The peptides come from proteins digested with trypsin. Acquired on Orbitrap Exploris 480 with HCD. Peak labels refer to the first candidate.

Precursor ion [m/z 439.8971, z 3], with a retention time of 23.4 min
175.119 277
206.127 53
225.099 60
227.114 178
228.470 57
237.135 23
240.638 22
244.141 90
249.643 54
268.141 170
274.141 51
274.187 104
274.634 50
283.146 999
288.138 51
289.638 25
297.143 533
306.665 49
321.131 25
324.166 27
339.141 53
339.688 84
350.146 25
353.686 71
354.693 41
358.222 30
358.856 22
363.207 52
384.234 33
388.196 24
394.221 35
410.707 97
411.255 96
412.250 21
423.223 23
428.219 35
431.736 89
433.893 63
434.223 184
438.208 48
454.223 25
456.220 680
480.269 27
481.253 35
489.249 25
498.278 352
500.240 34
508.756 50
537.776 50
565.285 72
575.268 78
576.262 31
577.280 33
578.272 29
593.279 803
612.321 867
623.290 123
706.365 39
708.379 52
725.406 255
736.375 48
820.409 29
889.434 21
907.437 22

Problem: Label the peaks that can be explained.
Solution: 175.119 [y1], 274.187 [y2], 206.127 [y3^2], 498.278 [y4], 249.643 [y4^2], 612.321 [y5], 306.665 [y5^2], 725.406 [y6], 363.207 [y6^2], 431.736 [y7^2], 489.249 [y8^2], 537.776 [y9^2], 358.856 [y9^3], 244.141 [b2], 456.220 [b4], 593.279 [b5], 297.143 [b5^2], 706.365 [b6], 353.686 [b6^2], 820.409 [b7], 410.707 [b7^2], 907.437 [b8], 454.223 [b8^2], 394.221 [y3-NH3], 480.269 [y4-H2O], 481.253 [y4-NH3], 240.638 [y4-H2O^2], 708.379 [y6-NH3], 354.693 [y6-NH3^2], 423.223 [y7-NH3^2], 227.114 [b2-NH3], 324.166 [b3-NH3], 438.208 [b4-H2O], 575.268 [b5-H2O], 288.138 [b5-H2O^2], 889.434 [b8-H2O], 565.285 [a5], 433.893 [p-H2O^3], 434.223 [p-NH3^3], 225.099 [internal SH], 237.135 [internal HV], 321.131 [internal NSH-H2O], 339.141 [internal NSH], 350.146 [internal PDH]

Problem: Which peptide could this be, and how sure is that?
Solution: SRPDHLNSHVR - very strong